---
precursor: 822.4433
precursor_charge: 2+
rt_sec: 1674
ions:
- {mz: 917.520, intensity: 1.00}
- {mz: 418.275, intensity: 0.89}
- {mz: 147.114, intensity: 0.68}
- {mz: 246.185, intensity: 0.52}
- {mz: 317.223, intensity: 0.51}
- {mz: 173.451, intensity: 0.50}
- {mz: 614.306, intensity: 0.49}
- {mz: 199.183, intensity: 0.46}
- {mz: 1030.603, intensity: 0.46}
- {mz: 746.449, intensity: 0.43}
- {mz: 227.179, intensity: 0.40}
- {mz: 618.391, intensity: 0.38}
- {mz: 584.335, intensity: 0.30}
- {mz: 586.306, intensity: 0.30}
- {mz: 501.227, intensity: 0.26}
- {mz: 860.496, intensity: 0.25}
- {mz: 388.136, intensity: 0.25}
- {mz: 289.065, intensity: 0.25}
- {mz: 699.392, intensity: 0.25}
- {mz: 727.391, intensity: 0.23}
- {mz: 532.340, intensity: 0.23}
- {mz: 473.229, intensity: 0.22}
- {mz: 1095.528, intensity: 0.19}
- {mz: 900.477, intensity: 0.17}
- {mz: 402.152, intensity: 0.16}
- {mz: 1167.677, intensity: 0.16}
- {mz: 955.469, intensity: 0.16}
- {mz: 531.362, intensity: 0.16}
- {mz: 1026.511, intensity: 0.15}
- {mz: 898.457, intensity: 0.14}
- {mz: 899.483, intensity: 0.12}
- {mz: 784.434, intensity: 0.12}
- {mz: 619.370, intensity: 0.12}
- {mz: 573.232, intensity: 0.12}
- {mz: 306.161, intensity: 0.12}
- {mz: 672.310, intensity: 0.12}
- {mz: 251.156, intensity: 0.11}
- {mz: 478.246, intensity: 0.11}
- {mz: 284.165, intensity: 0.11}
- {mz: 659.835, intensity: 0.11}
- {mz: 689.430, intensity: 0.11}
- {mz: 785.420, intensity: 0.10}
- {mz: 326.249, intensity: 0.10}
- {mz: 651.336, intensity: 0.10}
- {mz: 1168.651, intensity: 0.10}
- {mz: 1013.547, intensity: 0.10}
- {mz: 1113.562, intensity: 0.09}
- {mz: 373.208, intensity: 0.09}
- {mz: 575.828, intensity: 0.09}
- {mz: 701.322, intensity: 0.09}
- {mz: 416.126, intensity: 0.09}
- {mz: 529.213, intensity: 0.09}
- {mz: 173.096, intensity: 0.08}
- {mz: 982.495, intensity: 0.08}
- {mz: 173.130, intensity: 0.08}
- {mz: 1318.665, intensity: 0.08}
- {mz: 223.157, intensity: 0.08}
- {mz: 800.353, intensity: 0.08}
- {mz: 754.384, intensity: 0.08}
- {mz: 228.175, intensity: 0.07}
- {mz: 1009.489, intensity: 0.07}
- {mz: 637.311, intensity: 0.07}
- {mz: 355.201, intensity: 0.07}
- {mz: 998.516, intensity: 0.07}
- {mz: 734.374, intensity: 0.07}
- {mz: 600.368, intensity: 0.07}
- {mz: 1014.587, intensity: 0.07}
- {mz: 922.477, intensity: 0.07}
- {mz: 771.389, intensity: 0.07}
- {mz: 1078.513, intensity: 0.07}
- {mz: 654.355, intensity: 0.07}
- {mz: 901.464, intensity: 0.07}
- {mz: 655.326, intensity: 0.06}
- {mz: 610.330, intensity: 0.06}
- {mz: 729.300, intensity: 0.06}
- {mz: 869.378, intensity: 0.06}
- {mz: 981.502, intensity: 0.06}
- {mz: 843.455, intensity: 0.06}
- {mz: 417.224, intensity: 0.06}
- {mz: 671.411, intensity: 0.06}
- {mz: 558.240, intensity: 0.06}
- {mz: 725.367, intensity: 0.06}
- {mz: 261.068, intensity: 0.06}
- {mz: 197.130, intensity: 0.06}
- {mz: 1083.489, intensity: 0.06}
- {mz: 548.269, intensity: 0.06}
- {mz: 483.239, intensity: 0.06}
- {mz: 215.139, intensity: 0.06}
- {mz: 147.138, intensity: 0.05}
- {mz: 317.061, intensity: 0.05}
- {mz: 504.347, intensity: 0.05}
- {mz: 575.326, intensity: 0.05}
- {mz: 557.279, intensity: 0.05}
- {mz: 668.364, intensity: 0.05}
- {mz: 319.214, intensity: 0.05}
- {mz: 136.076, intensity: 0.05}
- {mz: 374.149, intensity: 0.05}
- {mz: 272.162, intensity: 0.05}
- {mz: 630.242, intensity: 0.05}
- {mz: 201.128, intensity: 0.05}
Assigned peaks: 147.114 (y1 +K), 246.185 (y2 +V), 317.223 (y3 +A), 418.275 (y4 +T), 531.362 (y5 +I), 618.391 (y6 +S), 689.430 (y7 +A), 746.449 (y8 +G), 860.496 (y9 +N), 917.520 (y10 +G), 1030.603 (y11 +L), 584.335 (y12++ +H), 1318.665 (y13 +C[+47.9847]), 659.835 (y13++), 227.179 (b2 +II), 326.249 (b3 +V), 614.306 (b5 +C[+47.9847]H), 727.391 (b6 +L), 898.457 (b8 +GN), 478.246 (b9++ +G), 1026.511 (b10 +A), 1113.562 (b11 +S), 557.279 (b11++), 228.175 (y2-H2O), 575.326 (y12-H2O++), 575.828 (y12-NH3++), 1009.489 (b10-NH3), 548.269 (b11-H2O++), 199.183 (a2), 586.306 (a5), 699.392 (a6), 998.516 (a10), 173.096 (internal-TA), 173.130 (internal-SI-CO), 201.128 (internal-SI), 223.157 (internal-HL-CO), 251.156 (internal-HL), 261.068 (internal-C[+47.9847]H-CO), 272.162 (internal-ASI), 289.065 (internal-C[+47.9847]H), 388.136 (internal-VC[+47.9847]H), 402.152 (internal-C[+47.9847]HL)
Rank 1: IIVC[+47.9847]HLGNGASITAVK, highly likely
Matched intensity: 65%; Bonds covered: 14 of 15; Protein's organism: Fusobacterium nucleatum; Precursor neutral mass: 1642.872 Da; Residues whose order the peaks leave open: none

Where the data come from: The sample is from Fusobacterium nucleatum subsp. nucleatum ATCC 23726. Protein digestion was performed with trypsin. The mass spectrometer used was Orbitrap Fusion, with HCD as the fragmentation method.